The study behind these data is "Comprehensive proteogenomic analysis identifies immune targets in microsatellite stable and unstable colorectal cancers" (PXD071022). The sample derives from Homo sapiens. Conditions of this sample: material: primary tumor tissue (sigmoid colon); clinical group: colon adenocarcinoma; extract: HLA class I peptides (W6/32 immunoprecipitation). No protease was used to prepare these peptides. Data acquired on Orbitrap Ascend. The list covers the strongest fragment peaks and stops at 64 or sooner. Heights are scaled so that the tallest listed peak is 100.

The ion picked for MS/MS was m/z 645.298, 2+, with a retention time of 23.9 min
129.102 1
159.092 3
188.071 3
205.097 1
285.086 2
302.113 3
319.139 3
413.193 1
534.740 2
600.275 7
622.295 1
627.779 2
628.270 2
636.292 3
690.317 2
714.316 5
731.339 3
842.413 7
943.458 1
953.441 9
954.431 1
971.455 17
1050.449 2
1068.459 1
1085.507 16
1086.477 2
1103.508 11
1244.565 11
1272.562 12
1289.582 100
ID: AERQDNKENW [0.99]
Modifications: none | Molecular formula: C53H80N18O20 | Matched intensity: 78% | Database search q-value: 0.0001 | Taxon: Homo sapiens | Observed mass: 1288.581 Da | Residues the ladder does not order: A1-D5
Fragment ions:
129.102 1 none
159.092 3 W immonium
188.071 3 none
205.097 1 y(1)+
285.086 2 none
302.113 3 y(2)-NH3+
319.139 3 y(2)+
413.193 1 b(7)-NH3++
534.740 2 b(9)-NH3++
600.275 7 b(5)+
622.295 1 none
627.779 2 none
628.270 2 none
636.292 3 p-H2O++
690.317 2 y(5)+
714.316 5 b(6)+
731.339 3 none
842.413 7 b(7)+
943.458 1 a(8)+
953.441 9 b(8)-H2O+
954.431 1 b(8)-NH3+
971.455 17 b(8)+
1050.449 2 none
1068.459 1 b(9)-NH3+
1085.507 16 b(9)+
1086.477 2 none
1103.508 11 none
1244.565 11 none
1272.562 12 none
1289.582 100 p+